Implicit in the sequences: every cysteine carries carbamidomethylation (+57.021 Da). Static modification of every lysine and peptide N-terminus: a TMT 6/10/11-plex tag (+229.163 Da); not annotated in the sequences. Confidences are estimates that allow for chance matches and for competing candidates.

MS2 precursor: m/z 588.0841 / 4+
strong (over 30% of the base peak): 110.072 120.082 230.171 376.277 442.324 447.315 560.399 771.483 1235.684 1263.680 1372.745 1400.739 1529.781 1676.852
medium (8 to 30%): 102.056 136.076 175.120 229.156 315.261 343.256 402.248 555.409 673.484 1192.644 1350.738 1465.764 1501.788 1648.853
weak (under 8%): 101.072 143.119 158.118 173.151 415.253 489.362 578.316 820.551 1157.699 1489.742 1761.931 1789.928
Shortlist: {"LVITDLDGNAHEFLIAK with a sodium ion in place of a proton (+21.982 Da); the site is not settled": "probable"}
Taxon: Cupriavidus necator; Neutral mass: 2348.307 Da
Peak assignments: 376.277 y(1), 447.315 y(2), 560.399 y(3), 673.484 y(4), 820.551 y(5), 1157.699 y(8), 1465.764 y(11), 343.256 b(1), 442.324 b(2), 555.409 b(3), 771.483 b(5), 1192.644 b(9), 1263.680 b(10), 1400.739 b(11), 1529.781 b(12), 1676.852 b(13), 1789.928 b(14), 315.261 a(1), 1235.684 a(10), 1372.745 a(11), 1501.788 a(12), 1648.853 a(13), 1761.931 a(14), 102.056 immonium E, 110.072 immonium H, 120.082 immonium F, 230.171 cleaved tag

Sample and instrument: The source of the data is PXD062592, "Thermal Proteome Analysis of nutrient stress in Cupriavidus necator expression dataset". This one is from Cupriavidus necator H16. Sample conditions: strain: H16; material: cells. The proteins were cleaved with trypsin. The data come from Q Exactive. Where isotope peaks gave a fragment's charge, it was converted to its singly charged m/z.